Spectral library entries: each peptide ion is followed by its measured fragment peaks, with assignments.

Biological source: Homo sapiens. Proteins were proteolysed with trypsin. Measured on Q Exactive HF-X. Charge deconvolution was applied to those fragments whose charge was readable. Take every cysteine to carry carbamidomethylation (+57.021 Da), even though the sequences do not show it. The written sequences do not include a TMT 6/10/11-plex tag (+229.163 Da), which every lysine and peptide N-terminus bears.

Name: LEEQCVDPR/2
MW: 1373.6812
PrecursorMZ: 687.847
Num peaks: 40
110.072 5
158.093 4 y_1-NH3+
173.150 6
175.120 30 y_1+
176.160 3
188.160 3
230.171 56 whole tag
240.135 4
254.162 4 y_2-H2O+
255.146 9 y_2-NH3+
272.173 100 y_2+
303.224 5
315.260 4 a_1+
331.219 9
343.255 5 b_1+
376.277 23
418.251 6
472.297 7 b_2+
489.361 9
519.299 4
560.398 7
576.320 12
601.341 6 b_3+
619.363 10
647.358 19
728.489 22
729.401 5 b_4+
815.449 6
856.547 4
861.436 3 a_5+
886.487 8
889.431 5 b_5+
999.571 4
1044.628 4
1103.527 16 b_7+
1145.674 3
1216.710 9
1219.720 18
1330.815 3
1374.840 72
Chance of being right: 0.99

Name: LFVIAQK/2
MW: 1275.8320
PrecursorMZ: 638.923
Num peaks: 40
101.071 6 Q immonium
102.055 3
104.053 4
110.072 20
120.081 21 F immonium
136.076 21
159.092 4
169.134 7
173.150 6
175.119 8
176.160 4
183.150 6
186.153 5
188.160 5
197.129 6
230.171 100 whole tag
248.181 6
315.260 15 a_1+
343.255 26 b_1+
376.277 36 y_1+
433.298 6
462.329 4 a_2+
463.309 8
490.324 23 b_2+
504.336 9 y_2+
561.398 4 a_3+
575.373 15 y_3+
582.322 3
589.393 20 b_3+
594.350 4
688.458 11 y_4+
702.477 10 b_4+
773.515 5 b_5+
787.526 5 y_5+
816.396 6
934.594 7 y_6+
968.595 4
1118.716 5
1121.724 11
1276.843 26 p+
Chance of being right: 0.99

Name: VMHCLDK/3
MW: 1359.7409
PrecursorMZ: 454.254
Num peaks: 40
102.055 14
104.053 4 M immonium
110.072 80 H immonium
116.017 4
120.081 58
133.043 31 C(cam) immonium
136.076 8
154.050 4
171.077 5
173.150 4
175.119 10
177.103 8
189.087 17
203.067 6
217.083 14
229.101 4
230.171 95 whole tag
246.128 11
248.182 10
301.245 12 a_1+
313.245 5
329.240 48 b_1+
330.271 7
376.277 100 y_1+
386.261 6
432.285 7 a_2+
460.280 70 b_2+
480.314 4
487.309 15
491.304 34 y_2+
523.346 9
569.345 26 a_3+
580.367 13
597.340 36 b_3+
604.389 17 y_3+
614.366 13
666.361 13
703.384 11
729.375 13
764.420 10 y_4+
Chance of being right: 0.99

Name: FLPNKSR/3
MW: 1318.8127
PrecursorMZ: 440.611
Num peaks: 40
110.072 32
112.087 7 R-NH3 immonium
120.081 30 F immonium
136.076 7
158.093 9 y_1-NH3+
173.150 7
175.119 31 y_1+
186.153 5
188.160 7
214.331 6
215.140 5
229.167 5
230.171 100 whole tag
248.182 16
313.247 5
315.260 7
349.245 7 a_1+
362.254 6
376.277 41
377.240 29 b_1+
447.314 5
472.297 8 y_6++
490.324 26 b_2+
539.341 12
573.340 6
685.503 11
723.461 11
724.461 26
726.468 19
813.481 5 y_5-NH3+
830.508 25 y_5+
852.544 25
1005.570 11
1011.585 7
1058.678 5 b_5+
1125.690 10
1161.694 20
1164.704 41
1224.757 10
1319.823 62 p+
Chance of being right: 0.98

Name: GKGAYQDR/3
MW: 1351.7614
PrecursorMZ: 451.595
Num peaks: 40
101.071 6 Q immonium
110.072 13
112.087 10 R-NH3 immonium
115.087 4
116.071 7
136.076 15 Y immonium
158.093 13 y_1-NH3+
173.150 3
175.120 78 y_1+
186.154 3
215.867 8
230.171 31 whole tag
273.120 5 y_2-NH3+
308.732 3
351.240 6 b_3++
376.277 3
581.269 3 y_4+
615.384 6
709.328 4 y_6+
744.516 17 a_4+
772.511 39 b_4+
907.579 22 a_5+
935.574 18 b_5+
952.602 10
966.487 3
1023.540 15
1025.516 5
1027.512 3
1035.638 6 a_6+
1038.520 20
1042.543 14
1044.536 11
1063.634 12 b_6+
1123.609 13
1178.665 21 b_7+
1180.634 9
1195.648 100
1198.655 49
1225.672 7
1352.772 99 p+
Chance of being right: 0.99

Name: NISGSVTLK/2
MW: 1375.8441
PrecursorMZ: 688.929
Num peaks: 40
100.112 9
101.116 11
110.071 45
120.081 6
136.076 5
173.150 8
175.119 9
176.160 5
186.153 5
188.160 8
195.088 5
230.171 100 whole tag
248.181 6
316.219 6 a_1+
344.214 28 b_1+
376.277 35 y_1+
429.303 8 a_2+
457.298 10 b_2+
471.313 6
489.361 9 y_2+
536.309 8
542.351 13
544.331 5 b_3+
590.409 13 y_3+
699.371 9
787.452 7 b_6+
888.501 6 b_7+
920.564 9 y_7+
929.584 14
1117.663 8
1174.683 5
1190.717 7
1200.700 18
1218.713 26
1222.737 9
1299.770 8
1317.780 17
1359.826 5
1376.854 67 p+
1388.818 20
Chance of being right: 0.99